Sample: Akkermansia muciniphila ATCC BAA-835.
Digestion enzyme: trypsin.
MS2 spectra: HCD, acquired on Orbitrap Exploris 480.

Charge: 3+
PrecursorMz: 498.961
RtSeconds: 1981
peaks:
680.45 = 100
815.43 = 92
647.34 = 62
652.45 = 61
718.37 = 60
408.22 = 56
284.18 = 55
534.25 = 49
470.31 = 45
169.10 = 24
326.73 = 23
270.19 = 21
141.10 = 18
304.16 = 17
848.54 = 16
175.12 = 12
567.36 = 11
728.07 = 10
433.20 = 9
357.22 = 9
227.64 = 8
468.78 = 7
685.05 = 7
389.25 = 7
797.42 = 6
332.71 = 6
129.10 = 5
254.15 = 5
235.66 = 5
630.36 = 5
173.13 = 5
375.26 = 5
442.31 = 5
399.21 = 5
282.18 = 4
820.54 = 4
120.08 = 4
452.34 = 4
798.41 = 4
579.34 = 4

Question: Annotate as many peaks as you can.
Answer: y1 (175.12), y2 (304.16), y3 (433.20), y4 (534.25), y5 (647.34), y6 (718.37), y7 (815.43), y7 2+ (408.22), b3 (357.22), b4 (470.31), b4 2+ (235.66), b5 (567.36), b5 2+ (284.18), b6 (680.45), b7 2+ (389.25), b8 (848.54), y7-H2O (797.42), y7-H2O 2+ (399.21), a2 (173.13), a4 (442.31), a6 (652.45), a8 (820.54), int. PA-CO (141.10), int. PA (169.10), int. IPA (282.18)

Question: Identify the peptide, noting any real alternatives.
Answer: SIRLPIPALTEER (0.99)

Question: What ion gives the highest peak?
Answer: m/z 680.45 is due to b6, that is, the first 6 residues (SIRLPI), charge 1+.